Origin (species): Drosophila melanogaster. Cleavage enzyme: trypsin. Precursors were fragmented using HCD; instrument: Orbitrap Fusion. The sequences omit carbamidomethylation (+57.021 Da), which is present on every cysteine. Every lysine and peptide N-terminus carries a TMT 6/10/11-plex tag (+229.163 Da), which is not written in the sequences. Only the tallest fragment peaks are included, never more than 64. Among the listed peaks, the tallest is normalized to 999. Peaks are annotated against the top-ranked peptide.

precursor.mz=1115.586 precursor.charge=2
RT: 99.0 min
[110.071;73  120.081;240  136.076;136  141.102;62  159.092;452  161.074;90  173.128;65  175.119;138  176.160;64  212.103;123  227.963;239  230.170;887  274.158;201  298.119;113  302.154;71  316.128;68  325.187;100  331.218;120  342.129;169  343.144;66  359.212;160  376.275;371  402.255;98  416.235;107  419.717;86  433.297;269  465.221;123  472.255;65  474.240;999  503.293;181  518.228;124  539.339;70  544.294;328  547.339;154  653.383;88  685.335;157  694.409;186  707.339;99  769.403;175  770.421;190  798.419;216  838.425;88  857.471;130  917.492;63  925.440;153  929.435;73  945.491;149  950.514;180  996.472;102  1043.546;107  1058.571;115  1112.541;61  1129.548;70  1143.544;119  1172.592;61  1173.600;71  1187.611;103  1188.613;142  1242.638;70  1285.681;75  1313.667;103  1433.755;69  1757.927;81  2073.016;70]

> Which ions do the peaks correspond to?
376.28 y1 +K, 433.30 y2 +G, 547.34 y3 +N, 694.41 y4 +F, 857.47 y5 +Y, 1043.55 y6 +W, 1172.59 y7 +E, 1285.68 y8 +I, 359.21 b1 +E, 474.24 b2 +D, 685.34 b4 +PN, 798.42 b5 +L, 945.49 b6 +F, 1058.57 b7 +I, 1187.61 b8 +E, 331.22 a1, 770.42 a5, 917.49 a6, 212.10 PN internal, 298.12 EW-H2O internal, 316.13 EW internal, 325.19 PNL internal, 472.26 PNLF internal, 120.08 imm(F), 136.08 imm(Y), 159.09 imm(W), 230.17 cleaved tag, 1173.60 y7 iso1, 1188.61 b8 iso1

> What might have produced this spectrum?
1) EDPNLFIEWYFNGK (high)